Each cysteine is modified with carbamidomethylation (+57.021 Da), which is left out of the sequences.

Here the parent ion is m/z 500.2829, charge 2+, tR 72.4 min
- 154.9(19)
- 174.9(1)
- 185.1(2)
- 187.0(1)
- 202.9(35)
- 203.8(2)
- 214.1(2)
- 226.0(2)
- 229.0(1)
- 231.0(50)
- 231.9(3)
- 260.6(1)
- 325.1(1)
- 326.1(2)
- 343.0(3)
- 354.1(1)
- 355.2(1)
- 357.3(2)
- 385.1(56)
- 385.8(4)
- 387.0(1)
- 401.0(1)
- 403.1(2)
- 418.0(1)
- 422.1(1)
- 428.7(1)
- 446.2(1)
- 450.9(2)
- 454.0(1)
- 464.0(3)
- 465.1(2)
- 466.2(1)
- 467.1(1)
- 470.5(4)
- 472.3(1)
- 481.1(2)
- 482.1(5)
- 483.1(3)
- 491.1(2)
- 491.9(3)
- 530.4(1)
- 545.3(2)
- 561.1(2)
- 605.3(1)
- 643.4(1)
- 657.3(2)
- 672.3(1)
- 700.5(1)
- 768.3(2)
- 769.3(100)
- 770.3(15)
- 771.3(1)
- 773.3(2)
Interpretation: VMPSDIPLK
Certainty: 99%
Modified residues: none; Elemental formula: C45H78N10O13S; Precursor error: +4.2 ppm; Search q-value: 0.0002; Protein match: Fe(2+) transporter FeoB (feoB, Q8XED4); Measured neutral mass: 998.551 Da
Fragment matches: 769.3 = y7; 385.1 = y7^2; 231.0 = b2; 202.9 = a2; 770.3 = y7 iso1; 450.9 = y8^2

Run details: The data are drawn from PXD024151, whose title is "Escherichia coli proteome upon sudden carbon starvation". This sample is of Escherichia coli origin. The study compares the proteome of Escherichia coli in exponential growth in LB with cells that were suddenly shifted to carbon-free M9 salts for 4 hours. Each condition has two biological replicates, analysed label-free. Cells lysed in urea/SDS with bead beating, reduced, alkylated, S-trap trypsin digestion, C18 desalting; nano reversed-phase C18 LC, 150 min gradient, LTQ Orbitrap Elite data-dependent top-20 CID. Experimental condition: material: cells. The digesting enzyme was trypsin. Fragment spectra were generated by CID and measured on LTQ Orbitrap Elite. Fragment masses are of low resolution, good to about 0.5 m/z.